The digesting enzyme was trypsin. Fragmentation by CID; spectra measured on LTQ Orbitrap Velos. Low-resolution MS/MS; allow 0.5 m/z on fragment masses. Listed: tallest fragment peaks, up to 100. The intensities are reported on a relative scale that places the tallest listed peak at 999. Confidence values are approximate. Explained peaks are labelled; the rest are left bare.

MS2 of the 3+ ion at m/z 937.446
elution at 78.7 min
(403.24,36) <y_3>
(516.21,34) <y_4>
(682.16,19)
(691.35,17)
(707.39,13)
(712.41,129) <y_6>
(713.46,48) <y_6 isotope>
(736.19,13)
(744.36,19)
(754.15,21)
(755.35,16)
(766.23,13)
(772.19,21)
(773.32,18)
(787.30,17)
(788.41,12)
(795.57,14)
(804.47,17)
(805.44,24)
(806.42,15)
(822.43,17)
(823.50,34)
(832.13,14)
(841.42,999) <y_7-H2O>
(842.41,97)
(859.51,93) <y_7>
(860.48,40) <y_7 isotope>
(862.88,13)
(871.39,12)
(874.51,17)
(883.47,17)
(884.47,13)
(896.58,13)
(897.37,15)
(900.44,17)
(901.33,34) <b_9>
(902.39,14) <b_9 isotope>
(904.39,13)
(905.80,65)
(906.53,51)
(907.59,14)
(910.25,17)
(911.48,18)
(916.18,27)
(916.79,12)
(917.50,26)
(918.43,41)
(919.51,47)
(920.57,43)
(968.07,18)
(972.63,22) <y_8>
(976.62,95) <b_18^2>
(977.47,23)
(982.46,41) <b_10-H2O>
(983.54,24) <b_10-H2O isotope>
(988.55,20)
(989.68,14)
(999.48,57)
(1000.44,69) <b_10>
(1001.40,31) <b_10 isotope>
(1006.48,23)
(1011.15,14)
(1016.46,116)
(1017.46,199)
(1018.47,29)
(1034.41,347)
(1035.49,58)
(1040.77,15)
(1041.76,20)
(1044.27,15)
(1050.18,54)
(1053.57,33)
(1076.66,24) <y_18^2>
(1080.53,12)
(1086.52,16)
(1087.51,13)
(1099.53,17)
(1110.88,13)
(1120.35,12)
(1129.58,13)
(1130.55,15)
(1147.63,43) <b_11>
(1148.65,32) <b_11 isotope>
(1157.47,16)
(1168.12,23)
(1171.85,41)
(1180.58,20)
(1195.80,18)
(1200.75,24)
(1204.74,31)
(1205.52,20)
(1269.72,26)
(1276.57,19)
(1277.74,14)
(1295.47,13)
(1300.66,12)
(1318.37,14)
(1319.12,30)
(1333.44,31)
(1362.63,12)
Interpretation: EATGNDALEVFETAM(ox)ENIM(ox)PVLEVR
Certainty: 99%
Molecular formula: C119H192N30O44S2
Share of listed intensity explained: 42%
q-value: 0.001
Measured neutral mass: 2809.316 Da